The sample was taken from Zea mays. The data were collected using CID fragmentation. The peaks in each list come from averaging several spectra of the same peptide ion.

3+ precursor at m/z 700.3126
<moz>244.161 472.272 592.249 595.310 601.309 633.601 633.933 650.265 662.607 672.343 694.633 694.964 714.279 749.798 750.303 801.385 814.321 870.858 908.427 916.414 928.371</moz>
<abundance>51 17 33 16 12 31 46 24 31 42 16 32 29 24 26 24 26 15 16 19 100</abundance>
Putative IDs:
#1 LSHEKPSEDC(cam)DEAELDPK (0.99)
Modified residues: carbamidomethylation on C10
Molecular formula: C86H135N23O36S
Theoretical neutral mass: 2097.9161 Da
Cleavages seen: 11 of 17
Order not shown by the fragments: H3-K5, P6-E8, D9-C10, P17-K18
Peak identities:
m/z 244.16: y2
m/z 472.27: y4
m/z 601.31: y5
m/z 672.34: y6
m/z 801.39: y7
m/z 916.41: y8
m/z 633.60: y16 3+
m/z 662.61: y17 3+
m/z 595.31: b5
m/z 908.43: b8
m/z 592.25: b10 2+
m/z 714.28: b12 2+
m/z 749.80: b13 2+
m/z 814.32: b14 2+
m/z 870.86: b15 2+
m/z 928.37: b16 2+
m/z 694.63: prec-NH3 3+
m/z 633.93: y16 3+ isotope
m/z 694.96: prec-NH3 3+ isotope
m/z 750.30: b13 2+ isotope